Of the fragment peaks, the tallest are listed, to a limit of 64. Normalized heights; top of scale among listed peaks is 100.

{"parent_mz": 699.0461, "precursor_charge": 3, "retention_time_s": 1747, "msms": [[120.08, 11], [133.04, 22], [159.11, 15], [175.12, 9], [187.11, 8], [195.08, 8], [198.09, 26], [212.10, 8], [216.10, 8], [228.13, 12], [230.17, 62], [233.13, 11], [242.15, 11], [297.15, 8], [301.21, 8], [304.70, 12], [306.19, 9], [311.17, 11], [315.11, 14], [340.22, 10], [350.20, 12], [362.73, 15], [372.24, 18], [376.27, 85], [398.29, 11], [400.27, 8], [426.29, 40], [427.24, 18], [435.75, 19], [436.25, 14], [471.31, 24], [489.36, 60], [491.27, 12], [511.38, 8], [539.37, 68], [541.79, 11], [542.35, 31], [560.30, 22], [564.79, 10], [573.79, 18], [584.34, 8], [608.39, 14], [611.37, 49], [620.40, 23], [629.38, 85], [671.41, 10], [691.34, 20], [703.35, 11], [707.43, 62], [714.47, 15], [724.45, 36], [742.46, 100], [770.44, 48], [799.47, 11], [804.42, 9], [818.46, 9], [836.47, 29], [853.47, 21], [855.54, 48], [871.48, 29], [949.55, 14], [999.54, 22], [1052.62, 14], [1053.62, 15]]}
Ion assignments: 376.27 [y1], 539.37 [b3], 230.17 [intact tag], 707.43 [y4], 489.36 [y2], 770.44 [b5], 426.29 [b2], 836.47 [y5], 871.48 [b6], 620.40 [y3], 999.54 [b7], 133.04 [immonium C(cam)], 853.47 [b6-H2O], 949.55 [y6], 398.29 [a2], 818.46 [y5-H2O], 511.38 [a3]
Top candidate: [TMT6plex]-PVIC[Carbamidomethyl]ATQM[Oxidation]LESMIK[TMT6plex] - 0.99
Mods: a TMT 6/10/11-plex tag on the N-terminus, carbamidomethylation on C4, oxidation on M8 and a TMT 6/10/11-plex tag on K14
Calculated mass: 2094.1293 Da
Share of listed intensity explained: 41%

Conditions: enzyme=trypsin. Method used for fragmentation: HCD.